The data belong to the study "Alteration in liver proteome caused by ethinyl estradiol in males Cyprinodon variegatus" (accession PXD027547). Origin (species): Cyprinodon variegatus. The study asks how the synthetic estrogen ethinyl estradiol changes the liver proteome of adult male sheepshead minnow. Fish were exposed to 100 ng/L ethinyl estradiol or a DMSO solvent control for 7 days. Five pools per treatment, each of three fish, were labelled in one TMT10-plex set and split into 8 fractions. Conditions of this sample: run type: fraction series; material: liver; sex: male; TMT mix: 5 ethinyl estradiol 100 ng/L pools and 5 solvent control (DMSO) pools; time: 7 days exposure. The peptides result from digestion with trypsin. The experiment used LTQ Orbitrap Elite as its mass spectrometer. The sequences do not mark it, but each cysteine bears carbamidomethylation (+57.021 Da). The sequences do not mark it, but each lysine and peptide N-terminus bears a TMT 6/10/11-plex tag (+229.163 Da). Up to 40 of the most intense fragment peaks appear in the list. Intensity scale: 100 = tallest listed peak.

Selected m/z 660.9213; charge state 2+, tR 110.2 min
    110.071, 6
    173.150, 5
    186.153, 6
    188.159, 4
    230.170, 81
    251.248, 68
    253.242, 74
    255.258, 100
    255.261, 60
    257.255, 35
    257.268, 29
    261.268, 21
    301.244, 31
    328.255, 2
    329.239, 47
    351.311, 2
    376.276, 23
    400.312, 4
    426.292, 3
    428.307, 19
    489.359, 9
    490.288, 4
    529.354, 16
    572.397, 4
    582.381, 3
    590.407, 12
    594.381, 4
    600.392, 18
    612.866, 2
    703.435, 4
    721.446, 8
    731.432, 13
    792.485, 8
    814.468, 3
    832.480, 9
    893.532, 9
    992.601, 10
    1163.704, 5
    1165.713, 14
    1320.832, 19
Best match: VVTAMTLK - 99%
PTMs: only the fixed ones; Monoisotopic mass: 1319.8252 Da; Error: +2.1 ppm; Explained intensity: 44%; Bond coverage: 7 of 7; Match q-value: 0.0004; Source protein: aromatase (A0A3Q2D765); Species: Cyprinodon variegatus; Residues whose order the peaks leave open: none
Peaks accounted for:
376.28 y_1
489.36 y_2
590.41 y_3
721.45 y_4
792.49 y_5
893.53 y_6
992.60 y_7
329.24 b_1
428.31 b_2
529.35 b_3
600.39 b_4
731.43 b_5
832.48 b_6
572.40 y_3-H2O
703.44 y_4-H2O
582.38 b_4-H2O
814.47 b_6-H2O
301.24 a_1
400.31 a_2
1320.83 prec
230.17 cleaved tag